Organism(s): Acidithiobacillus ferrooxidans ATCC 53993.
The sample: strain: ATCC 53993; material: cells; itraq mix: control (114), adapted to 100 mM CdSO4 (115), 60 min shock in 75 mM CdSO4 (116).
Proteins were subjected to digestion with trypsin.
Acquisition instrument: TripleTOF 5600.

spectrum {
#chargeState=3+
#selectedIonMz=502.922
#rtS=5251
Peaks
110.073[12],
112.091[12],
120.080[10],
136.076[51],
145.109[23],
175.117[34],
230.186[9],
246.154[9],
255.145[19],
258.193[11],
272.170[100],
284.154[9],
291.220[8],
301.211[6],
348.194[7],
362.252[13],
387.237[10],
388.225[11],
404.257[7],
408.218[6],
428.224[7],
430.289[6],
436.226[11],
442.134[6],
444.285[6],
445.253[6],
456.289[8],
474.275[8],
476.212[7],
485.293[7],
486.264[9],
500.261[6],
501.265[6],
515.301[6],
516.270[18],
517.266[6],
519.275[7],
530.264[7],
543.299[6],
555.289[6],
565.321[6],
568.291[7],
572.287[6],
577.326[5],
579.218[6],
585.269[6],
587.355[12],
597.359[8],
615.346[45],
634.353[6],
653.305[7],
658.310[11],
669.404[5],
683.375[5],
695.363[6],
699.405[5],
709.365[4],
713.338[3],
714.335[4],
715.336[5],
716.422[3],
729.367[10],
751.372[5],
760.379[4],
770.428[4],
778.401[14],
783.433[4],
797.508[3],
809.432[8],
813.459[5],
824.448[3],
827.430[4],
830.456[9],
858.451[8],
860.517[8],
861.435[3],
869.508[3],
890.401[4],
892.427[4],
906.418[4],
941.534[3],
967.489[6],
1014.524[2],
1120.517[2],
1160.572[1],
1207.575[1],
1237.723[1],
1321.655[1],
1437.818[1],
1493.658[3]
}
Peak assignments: 175.12 y1; 272.17 y2; 658.31 y6; 729.37 y7; 892.43 y8; 1120.52 y10; 258.19 b1; 387.24 b2; 615.35 b4; 778.40 b5; 255.15 y2-17; 474.28 a3; 136.08 immonium Y; 145.11 intact tag
Ranking:
- [iTRAQ4plex]-LEDLYAGVDDPR, 0.98
Modified residues: an iTRAQ 4-plex tag on the N-terminus
Share of listed intensity explained: 42%
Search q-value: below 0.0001
Protein match: Oligoendopeptidase F (DN052_09705, A0A2W1KG32)
Position in protein: 19-30
Order not shown by the fragments: D3-L4, G7-D10